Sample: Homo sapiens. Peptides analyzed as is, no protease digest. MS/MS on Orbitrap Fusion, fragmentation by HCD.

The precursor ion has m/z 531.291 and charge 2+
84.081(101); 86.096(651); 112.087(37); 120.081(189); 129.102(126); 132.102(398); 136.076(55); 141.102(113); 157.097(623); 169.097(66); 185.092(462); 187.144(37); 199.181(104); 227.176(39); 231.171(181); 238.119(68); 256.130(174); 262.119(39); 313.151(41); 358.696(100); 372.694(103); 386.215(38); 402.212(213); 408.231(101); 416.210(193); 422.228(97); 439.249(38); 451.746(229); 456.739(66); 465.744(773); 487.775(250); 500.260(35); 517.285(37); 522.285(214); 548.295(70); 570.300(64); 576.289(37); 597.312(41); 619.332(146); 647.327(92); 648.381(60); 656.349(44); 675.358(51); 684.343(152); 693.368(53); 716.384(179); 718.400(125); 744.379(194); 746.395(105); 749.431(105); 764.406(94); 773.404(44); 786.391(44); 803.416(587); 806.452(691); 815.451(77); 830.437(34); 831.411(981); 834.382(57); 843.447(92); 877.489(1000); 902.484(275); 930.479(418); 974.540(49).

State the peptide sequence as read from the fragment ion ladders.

The neutral mass is 1060.567 Da for the 2+ precursor at m/z 531.291.

y fragments, read from the C-terminus, starting with one water and one proton (19.018):
y1 132.102: +113.084 = L/I
y2 231.171: +99.069 = V
y 648.381: +417.210 = an unread stretch
y 749.431: +101.050 = T
y 806.452: +57.021 = G
y 877.489: +71.037 = A
y 974.540: +97.051 = P
From the last y ion to the whole peptide (MH+): 87.03 = S

Stepping through the b ions from the N-terminus, beginning from a proton (1.007):
b2 185.092: +184.085 = tentatively P + S, order unknown
b3 256.130: +71.038 = A
b4 313.151: +57.021 = G
b6 570.300: +257.149 = tentatively E + K, or R + T, order unknown
b 684.343: +114.043 = perhaps N, or G + G
b 831.411: +147.068 = F
b 930.479: +99.068 = V
MH+ - H2O - last b ion: 113.09 = L/I

Across the two ladders, b 570.300 to the complement of y 648.381: 156.10 = R

Together the steps give SPAGTR<114.043>FVL, with each open stretch written as its mass. I and L are not distinguished.

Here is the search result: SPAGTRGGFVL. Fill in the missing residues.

GG accounts for the 114.043 gap (calc. 114.043).
The whole peptide comes to 1060.567 Da, against 1060.567 measured.

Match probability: 0.99
Matched peaks:
132.102,y1
231.171,y2
648.381,y6
749.431,y7
806.452,y8
877.489,y9
439.249,y9^2
974.540,y10
487.775,y10^2
185.092,b2
256.130,b3
313.151,b4
570.300,b6
684.343,b8
831.411,b9
416.210,b9^2
930.479,b10
465.744,b10^2
238.119,b3-H2O
456.739,b10-H2O^2
157.097,a2
656.349,a8
803.416,a9
902.484,a10
522.285,precursor-H2O^2
141.102,internal-PA-CO
169.097,internal-PA
262.119,internal-GGF
386.215,internal-AGTR
86.096,imm L/I
112.087,imm R-NH3
120.081,imm F